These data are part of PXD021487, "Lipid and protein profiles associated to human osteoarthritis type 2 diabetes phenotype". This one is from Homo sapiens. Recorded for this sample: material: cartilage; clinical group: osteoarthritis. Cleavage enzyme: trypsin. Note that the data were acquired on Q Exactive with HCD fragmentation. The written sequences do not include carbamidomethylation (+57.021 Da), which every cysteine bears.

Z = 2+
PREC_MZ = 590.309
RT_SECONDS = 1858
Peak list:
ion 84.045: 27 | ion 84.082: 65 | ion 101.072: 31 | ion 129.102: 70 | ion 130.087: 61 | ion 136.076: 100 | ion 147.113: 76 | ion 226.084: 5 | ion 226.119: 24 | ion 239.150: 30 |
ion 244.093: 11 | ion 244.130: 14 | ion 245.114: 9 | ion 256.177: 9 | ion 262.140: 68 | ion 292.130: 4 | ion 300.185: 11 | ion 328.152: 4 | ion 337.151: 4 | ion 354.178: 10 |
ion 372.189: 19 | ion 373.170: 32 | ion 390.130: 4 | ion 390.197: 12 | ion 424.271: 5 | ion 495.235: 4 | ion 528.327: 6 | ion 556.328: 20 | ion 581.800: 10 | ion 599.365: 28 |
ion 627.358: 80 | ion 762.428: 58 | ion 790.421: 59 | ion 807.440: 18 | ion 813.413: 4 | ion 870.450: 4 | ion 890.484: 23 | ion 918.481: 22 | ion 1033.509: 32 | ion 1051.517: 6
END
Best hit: VRVNSAYQDK (confidence 99%)
PTMs: none; Formula: C50H82N16O17; Explained intensity: 88%; Backbone bonds with an ion: 5 of 9; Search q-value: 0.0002; From protein: Aggrecan core protein (ACAN, P16112); Residues: 94-103; Taxon: Homo sapiens; Residues whose order the peaks leave open: V1-R2, V3-A6
Annotated peaks: 147.113 (y1), 262.140 (y2), 390.197 (y3), 256.177 (b2), 627.358 (b6), 790.421 (b7), 918.481 (b8), 1033.509 (b9), 129.102 (y1-H2O), 130.087 (y1-NH3), 244.130 (y2-H2O), 245.114 (y2-NH3), 372.189 (y3-H2O), 373.170 (y3-NH3), 239.150 (b2-NH3), 599.365 (a6), 762.428 (a7), 890.484 (a8), 581.800 (prec-NH3^2+), 244.093 (internal-QD), 292.130 (internal-YQ), 84.045 (Imm-Q-NH3), 84.082 (Imm-K-NH3), 101.072 (Imm-Q), 136.076 (Imm-Y)